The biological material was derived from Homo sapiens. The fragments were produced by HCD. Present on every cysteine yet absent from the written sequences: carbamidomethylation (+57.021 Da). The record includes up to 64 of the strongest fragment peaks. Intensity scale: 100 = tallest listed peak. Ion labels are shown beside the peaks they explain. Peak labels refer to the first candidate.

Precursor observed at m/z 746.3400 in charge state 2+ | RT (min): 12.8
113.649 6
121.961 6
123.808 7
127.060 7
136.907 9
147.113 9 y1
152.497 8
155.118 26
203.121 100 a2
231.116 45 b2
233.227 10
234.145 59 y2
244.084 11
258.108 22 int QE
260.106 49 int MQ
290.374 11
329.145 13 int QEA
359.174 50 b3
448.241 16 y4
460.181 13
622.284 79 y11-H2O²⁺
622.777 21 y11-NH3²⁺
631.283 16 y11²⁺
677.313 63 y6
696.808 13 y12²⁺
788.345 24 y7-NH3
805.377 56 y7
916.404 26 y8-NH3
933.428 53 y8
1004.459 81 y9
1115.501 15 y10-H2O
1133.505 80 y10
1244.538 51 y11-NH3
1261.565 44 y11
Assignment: VMQEAQQNDDVSK
Reliability: very strong
PTMs: none
Formula: C59H98N18O25S
Error: -1.1 ppm
Residues whose order the peaks leave open: N8-D9, D10-V11